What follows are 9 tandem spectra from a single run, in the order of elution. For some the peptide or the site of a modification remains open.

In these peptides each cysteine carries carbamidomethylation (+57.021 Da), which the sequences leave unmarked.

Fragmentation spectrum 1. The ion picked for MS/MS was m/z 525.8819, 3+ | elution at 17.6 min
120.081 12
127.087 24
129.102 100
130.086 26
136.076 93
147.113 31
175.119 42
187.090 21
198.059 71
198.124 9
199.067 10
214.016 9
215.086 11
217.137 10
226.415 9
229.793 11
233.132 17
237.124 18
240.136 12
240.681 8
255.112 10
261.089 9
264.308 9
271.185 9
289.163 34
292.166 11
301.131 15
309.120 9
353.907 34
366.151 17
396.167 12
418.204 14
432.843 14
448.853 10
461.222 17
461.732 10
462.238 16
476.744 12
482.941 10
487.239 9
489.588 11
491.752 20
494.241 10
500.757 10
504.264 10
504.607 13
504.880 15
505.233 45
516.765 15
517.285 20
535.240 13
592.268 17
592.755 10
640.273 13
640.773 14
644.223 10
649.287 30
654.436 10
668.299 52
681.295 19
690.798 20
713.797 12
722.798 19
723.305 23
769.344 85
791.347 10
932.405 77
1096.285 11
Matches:
1. MM[Oxidation]NGGHYTYSENR, favoured, 80%
2. M[Oxidation]MNGGHYTYSENR, outside chance, 15%
These differ only in where the modification sits.
Annotated peaks, assuming the first: {"y1": 175.119, "y2": 289.163, "y3": 418.204, "y4": 505.233, "y5": 668.299, "y6": 769.344, "y7": 932.405, "y8^2": 535.240, "y10^2": 592.268, "y11^2": 649.287, "y12^2": 722.798, "b6": 644.223, "y11-H2O^2": 640.273, "y11-NH3^2": 640.773, "y12-CH4SO^2": 690.798, "y12-H2O^2": 713.797, "b2-CH4SO": 215.086, "internal-NGGH": 366.151, "immonium Y": 136.076, "y12^2 13C": 723.305}

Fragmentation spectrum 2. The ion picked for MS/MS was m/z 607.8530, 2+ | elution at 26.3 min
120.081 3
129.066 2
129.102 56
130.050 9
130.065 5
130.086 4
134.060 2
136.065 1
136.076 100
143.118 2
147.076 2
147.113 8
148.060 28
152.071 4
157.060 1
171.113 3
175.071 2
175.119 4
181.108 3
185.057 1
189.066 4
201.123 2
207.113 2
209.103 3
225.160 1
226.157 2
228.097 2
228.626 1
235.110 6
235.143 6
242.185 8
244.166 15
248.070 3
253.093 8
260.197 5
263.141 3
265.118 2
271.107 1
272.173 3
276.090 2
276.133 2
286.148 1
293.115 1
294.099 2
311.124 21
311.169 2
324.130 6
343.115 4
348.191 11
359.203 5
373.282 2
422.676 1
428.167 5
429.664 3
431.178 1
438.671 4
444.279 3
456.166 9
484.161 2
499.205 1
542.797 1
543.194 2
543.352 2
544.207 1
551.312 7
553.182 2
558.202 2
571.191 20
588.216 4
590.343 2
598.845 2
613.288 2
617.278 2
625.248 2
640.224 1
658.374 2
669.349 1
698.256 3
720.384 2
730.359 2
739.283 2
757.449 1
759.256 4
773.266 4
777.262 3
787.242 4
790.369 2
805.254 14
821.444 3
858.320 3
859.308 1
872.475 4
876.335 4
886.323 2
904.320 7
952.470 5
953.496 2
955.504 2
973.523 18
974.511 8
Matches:
1. LKTDVDVSLPK, probable, 90%
Annotated peaks: {"y1": 147.113, "y2": 244.166, "y4": 444.279, "y5": 543.352, "y6": 658.374, "y7": 757.449, "y8": 872.475, "y9": 973.523, "y10^2": 551.312, "b2": 242.185, "y1-H2O": 129.102, "y1-NH3": 130.086, "y2-H2O": 226.157, "y9-H2O": 955.504, "y10-NH3^2": 542.797, "b2-NH3": 225.160, "precursor-H2O^2": 598.845}

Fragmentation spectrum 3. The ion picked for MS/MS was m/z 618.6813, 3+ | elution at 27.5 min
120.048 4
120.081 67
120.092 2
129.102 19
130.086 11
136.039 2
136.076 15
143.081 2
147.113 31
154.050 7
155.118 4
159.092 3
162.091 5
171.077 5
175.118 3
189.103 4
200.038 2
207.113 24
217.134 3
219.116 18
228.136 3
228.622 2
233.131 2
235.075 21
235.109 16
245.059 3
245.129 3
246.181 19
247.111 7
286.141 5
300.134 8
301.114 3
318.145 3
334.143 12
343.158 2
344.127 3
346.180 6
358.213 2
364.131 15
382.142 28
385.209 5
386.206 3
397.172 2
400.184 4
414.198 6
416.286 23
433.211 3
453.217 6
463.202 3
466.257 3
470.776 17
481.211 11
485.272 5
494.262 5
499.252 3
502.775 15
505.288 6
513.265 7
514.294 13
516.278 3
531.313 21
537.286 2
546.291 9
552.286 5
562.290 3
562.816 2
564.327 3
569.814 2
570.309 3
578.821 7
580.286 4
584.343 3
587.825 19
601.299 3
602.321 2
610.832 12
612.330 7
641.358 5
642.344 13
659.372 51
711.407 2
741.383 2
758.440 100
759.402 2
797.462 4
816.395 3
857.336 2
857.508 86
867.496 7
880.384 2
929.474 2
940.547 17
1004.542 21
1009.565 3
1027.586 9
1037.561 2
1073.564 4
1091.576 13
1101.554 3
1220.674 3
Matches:
1. YPFILPHQQVDKGAIK, probable, 85%
2. another sequence or form, outside chance, 15%
Annotated peaks: {"y1": 147.113, "y11": 1220.674, "y11^2": 610.832, "y14^2": 797.462, "y15^3": 564.327, "b10^2": 612.330, "y1-H2O": 129.102, "y1-NH3": 130.086, "y9-NH3^2": 485.272, "y11-NH3^2": 602.321, "a2": 233.131, "immonium F": 120.081, "immonium Y": 136.076}

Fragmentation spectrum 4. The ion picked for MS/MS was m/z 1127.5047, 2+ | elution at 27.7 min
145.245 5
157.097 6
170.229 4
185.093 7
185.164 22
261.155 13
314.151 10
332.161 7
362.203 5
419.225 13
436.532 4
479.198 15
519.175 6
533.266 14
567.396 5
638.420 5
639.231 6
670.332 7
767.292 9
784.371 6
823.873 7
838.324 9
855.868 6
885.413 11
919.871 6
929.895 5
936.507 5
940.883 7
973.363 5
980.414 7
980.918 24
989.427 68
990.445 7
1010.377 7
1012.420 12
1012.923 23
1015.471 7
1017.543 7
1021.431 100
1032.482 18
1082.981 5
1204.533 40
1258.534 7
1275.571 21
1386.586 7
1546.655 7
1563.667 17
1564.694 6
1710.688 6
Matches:
1. VIPSFM[Oxidation]CQAGDFTNHNGTGGK, secure, 99%
Annotated peaks: {"y3": 261.155, "y4": 362.203, "y5": 419.225, "y6": 533.266, "y7": 670.332, "y8": 784.371, "y9": 885.413, "y10": 1032.482, "y12": 1204.533, "y13": 1275.571, "y15": 1563.667, "y16": 1710.688, "y16^2": 855.868, "y19^2": 1021.431, "y10-NH3": 1015.471, "y13-NH3": 1258.534, "y14-NH3": 1386.586, "y15-NH3": 1546.655, "y19-CH4SO^2": 989.427, "y19-H2O^2": 1012.420, "y19-NH3^2": 1012.923, "a2": 185.164, "internal-PS-CO": 157.097, "internal-PS": 185.093, "internal-PSF-H2O": 314.151, "internal-PSF": 332.161, "internal-PSFM[Oxidation]": 479.198}

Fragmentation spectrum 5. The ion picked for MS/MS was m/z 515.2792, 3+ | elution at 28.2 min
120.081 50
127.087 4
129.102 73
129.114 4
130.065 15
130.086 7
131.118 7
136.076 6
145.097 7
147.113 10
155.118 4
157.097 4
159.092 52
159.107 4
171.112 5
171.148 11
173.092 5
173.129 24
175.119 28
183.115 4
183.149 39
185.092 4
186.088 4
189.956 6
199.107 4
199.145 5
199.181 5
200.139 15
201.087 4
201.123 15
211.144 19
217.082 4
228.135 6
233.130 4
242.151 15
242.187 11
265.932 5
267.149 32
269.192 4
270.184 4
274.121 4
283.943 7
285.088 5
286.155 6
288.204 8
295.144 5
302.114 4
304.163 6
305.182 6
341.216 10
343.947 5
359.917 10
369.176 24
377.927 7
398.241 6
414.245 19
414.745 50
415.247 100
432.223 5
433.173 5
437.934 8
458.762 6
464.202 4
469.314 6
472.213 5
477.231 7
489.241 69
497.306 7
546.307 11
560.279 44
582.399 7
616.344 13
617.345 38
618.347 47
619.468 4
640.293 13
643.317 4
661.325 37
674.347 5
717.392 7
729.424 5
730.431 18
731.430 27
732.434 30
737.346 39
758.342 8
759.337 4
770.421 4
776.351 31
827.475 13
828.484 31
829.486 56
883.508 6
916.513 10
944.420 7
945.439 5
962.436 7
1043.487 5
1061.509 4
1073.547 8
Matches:
1. VKLQIWDTAGQER, favoured, 70%
2. IKLQVWDTAGQER, outside chance, 20%
The fragments do not clearly separate these candidates.
Annotated peaks, assuming the first: {"y1": 175.119, "y2": 304.163, "y3": 432.223, "y4": 489.241, "y5": 560.279, "y6": 661.325, "y7": 776.351, "y8": 962.436, "b4": 469.314, "b5": 582.399, "b7": 883.508, "y2-H2O": 286.155, "y4-NH3": 472.213, "y6-H2O": 643.317, "y7-H2O": 758.342, "y7-NH3": 759.337, "y8-H2O": 944.420, "b2-NH3": 211.144, "immonium R": 129.114, "immonium W": 159.092}
Further peaks fit a co-eluting peptide: FFPYGDASK, 2+, precursor 516.25. Ions: y1 147.113, b2 295.144, y3 305.182, y5 477.231, y6 640.293, y7 737.346

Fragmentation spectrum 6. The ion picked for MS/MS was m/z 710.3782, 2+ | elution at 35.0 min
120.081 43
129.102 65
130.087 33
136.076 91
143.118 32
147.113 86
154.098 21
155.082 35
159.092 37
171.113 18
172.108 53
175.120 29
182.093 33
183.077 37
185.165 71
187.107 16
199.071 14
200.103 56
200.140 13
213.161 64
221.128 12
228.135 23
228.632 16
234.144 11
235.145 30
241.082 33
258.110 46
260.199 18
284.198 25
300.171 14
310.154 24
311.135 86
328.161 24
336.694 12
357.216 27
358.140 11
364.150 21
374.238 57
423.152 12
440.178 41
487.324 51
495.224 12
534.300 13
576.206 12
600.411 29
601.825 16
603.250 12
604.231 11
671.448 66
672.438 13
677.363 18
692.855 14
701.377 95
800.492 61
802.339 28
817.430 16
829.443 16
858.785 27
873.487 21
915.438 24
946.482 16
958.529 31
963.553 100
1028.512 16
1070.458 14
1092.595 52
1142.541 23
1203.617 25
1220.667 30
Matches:
1. QAQEYEALLNIK, secure, 99%
Annotated peaks: {"y1": 147.113, "y2": 260.199, "y3": 374.238, "y4": 487.324, "y5": 600.411, "y6": 671.448, "y7": 800.492, "y8": 963.553, "y9": 1092.595, "y10": 1220.667, "b2": 200.103, "b3": 328.161, "y1-H2O": 129.102, "y1-NH3": 130.087, "y3-NH3": 357.216, "y10-NH3": 1203.617, "y10-H2O^2": 601.825, "b2-H2O": 182.093, "b2-NH3": 183.077, "b3-H2O": 310.154, "b3-NH3": 311.135, "b4-NH3": 440.178, "b5-NH3": 603.250, "b7-H2O": 802.339, "b9-H2O": 1028.512, "b10-H2O": 1142.541, "a2": 172.108, "a3": 300.171, "precursor-H2O^2": 701.377, "internal-LN-CO": 200.140, "internal-LN": 228.135, "internal-QE": 258.110, "internal-YEA": 364.150, "immonium Y": 136.076}

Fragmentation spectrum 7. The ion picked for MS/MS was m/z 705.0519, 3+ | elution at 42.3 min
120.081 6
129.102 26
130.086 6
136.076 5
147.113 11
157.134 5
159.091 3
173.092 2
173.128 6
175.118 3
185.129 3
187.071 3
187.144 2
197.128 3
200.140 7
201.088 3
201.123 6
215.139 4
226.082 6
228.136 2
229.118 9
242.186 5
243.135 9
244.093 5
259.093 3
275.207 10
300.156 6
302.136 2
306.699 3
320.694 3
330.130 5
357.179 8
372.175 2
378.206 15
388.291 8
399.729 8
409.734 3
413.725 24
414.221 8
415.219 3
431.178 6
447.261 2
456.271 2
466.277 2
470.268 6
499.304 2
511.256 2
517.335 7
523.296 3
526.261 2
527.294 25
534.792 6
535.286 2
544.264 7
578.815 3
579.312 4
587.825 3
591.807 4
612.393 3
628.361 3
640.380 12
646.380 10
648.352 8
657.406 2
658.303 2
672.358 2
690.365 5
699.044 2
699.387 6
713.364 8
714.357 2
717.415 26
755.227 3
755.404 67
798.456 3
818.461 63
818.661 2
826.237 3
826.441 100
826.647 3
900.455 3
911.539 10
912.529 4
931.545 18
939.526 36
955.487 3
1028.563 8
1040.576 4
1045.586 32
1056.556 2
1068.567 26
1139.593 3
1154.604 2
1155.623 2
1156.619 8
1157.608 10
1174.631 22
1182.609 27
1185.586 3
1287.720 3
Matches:
1. ARDAILDALENLTAEELKK, secure, 98%
Annotated peaks: {"y1": 147.113, "y2": 275.207, "y3": 388.291, "y4": 517.335, "y5": 646.380, "y6": 717.415, "y7": 818.461, "y7^2": 409.734, "y8": 931.545, "y8^2": 466.277, "y9": 1045.586, "y9^2": 523.296, "y10": 1174.631, "y10^2": 587.825, "y11": 1287.720, "b5": 527.294, "b6": 640.380, "b6^2": 320.694, "b7": 755.404, "b7^2": 378.206, "b8": 826.441, "b8^2": 413.725, "b9": 939.526, "b9^2": 470.268, "b10": 1068.567, "b10^2": 534.792, "b11": 1182.609, "b11^2": 591.807, "b12^2": 648.352, "y1-H2O": 129.102, "y1-NH3": 130.086, "y5-H2O": 628.361, "y9-NH3": 1028.563, "y10-H2O": 1156.619, "y10-NH3": 1157.608, "y10-H2O^2": 578.815, "y10-NH3^2": 579.312, "b13-NH3^2": 690.365, "a10": 1040.576, "precursor-H2O^3": 699.044, "precursor-NH3^3": 699.387, "internal-AI-CO": 157.134, "internal-TA": 173.092, "internal-AI": 185.129, "internal-DA": 187.071, "internal-LT-CO": 187.144, "internal-LT-H2O": 197.128, "internal-NL-CO": 200.140, "internal-AE": 201.088, "internal-LD-CO": 201.123, "internal-LT": 215.139, "internal-EN-H2O": 226.082, "internal-NL": 228.136, "internal-LD": 229.118, "internal-LK": 242.186, "internal-LE": 243.135, "internal-EN": 244.093, "internal-EE": 259.093, "internal-DAI": 300.156, "internal-TAE": 302.136, "internal-AEE": 330.130, "internal-LEN": 357.179, "internal-EEL": 372.175, "internal-LTAE": 415.219, "internal-TAEE": 431.178}

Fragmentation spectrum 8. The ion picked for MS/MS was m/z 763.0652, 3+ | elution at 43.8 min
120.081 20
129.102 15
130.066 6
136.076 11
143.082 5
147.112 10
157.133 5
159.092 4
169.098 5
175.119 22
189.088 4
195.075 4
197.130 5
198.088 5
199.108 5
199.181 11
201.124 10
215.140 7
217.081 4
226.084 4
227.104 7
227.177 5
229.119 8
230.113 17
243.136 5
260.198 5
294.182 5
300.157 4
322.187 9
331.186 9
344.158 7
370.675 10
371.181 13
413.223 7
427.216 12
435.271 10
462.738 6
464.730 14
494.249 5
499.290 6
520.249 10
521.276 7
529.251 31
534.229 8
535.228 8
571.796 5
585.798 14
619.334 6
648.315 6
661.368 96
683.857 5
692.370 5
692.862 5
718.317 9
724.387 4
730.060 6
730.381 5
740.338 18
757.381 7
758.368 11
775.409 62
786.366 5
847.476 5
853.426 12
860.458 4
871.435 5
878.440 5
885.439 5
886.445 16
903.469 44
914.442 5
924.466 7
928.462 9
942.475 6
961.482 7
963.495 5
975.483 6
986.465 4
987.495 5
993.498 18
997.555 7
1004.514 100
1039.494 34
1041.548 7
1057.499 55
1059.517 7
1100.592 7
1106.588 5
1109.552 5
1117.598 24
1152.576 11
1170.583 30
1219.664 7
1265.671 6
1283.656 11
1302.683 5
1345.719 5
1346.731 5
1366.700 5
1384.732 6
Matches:
1. EPLRM[Oxidation]DLADLLTQNPELFR, secure, 99%
Annotated peaks: {"y1": 175.119, "y2": 322.187, "y3": 435.271, "y5": 661.368, "y5^2": 331.186, "y6": 775.409, "y7": 903.469, "y8": 1004.514, "y9": 1117.598, "y11": 1345.719, "b2": 227.104, "b7": 871.435, "b8": 942.475, "b9": 1057.499, "b9^2": 529.251, "b10": 1170.583, "b10^2": 585.798, "b11": 1283.656, "b12": 1384.732, "b12^2": 692.862, "y7-NH3": 886.445, "y8-NH3": 987.495, "y8-NH3^2": 494.249, "b6-H2O": 740.338, "b6-H2O^2": 370.675, "b7-H2O": 853.426, "b7-H2O^2": 427.216, "b8-H2O": 924.466, "b8-H2O^2": 462.738, "b9-CH4SO": 993.498, "b9-H2O": 1039.494, "b9-H2O^2": 520.249, "b10-CH4SO": 1106.588, "b10-H2O": 1152.576, "b11-CH4SO": 1219.664, "b11-H2O": 1265.671, "b12-H2O": 1366.700, "b12-H2O^2": 683.857, "a2": 199.108, "precursor-NH3^3": 757.381, "internal-LT-H2O": 197.130, "internal-LL-CO": 199.181, "internal-DL-CO": 201.124, "internal-LT": 215.140, "internal-LL": 227.177, "internal-DL": 229.119, "internal-TQ": 230.113, "internal-EL": 243.136, "internal-DLA": 300.157, "internal-TQN": 344.158, "immonium F": 120.081, "y11 13C": 1346.731}

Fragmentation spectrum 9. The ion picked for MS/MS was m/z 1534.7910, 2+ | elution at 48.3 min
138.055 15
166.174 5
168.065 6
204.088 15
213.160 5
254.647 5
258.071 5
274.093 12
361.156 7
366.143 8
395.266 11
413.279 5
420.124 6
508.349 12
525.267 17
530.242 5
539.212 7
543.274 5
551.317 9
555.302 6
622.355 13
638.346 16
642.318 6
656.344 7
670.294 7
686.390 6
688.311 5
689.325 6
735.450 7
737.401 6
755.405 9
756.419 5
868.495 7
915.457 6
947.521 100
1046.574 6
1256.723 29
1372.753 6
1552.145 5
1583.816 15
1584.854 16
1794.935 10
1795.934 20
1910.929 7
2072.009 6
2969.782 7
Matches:
1. VLLSICSLLCDPNPDDPLVPDIAQIYK, probable, 90%
Annotated peaks: {"y4": 551.317, "y5": 622.355, "y6": 735.450, "y8": 947.521, "y9": 1046.574, "y11": 1256.723, "y14": 1583.816, "y16": 1794.935, "b2": 213.160, "b4": 413.279, "b6": 686.390, "b4-H2O": 395.266, "b5-H2O": 508.349, "b7-H2O": 755.405, "b8-H2O": 868.495, "internal-SIC": 361.156, "internal-PDIAQ": 525.267, "internal-PNPDD": 539.212, "internal-PDIAQI": 638.346, "y16 13C": 1795.934}

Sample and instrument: Organism: Homo sapiens. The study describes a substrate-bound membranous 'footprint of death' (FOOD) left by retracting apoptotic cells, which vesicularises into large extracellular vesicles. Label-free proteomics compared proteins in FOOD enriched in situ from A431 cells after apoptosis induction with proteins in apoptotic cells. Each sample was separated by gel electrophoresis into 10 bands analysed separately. A431 cells treated with ABT-737 plus S63845; FOOD enriched in situ by PBS washes and trypsin/EDTA, lysed; SDS-PAGE, 10 bands per lane, in-gel trypsin digestion; nano-LC C18, Orbitrap Eclipse, positive DDA, HCD. The sample: strain: A431; treatment: BH3-mimetic cocktail (ABT-737 plus S63845); dose: 2.5 µM ABT-737, 0.5 µM S63845. The sample was digested using trypsin. These are HCD spectra acquired on Orbitrap Eclipse.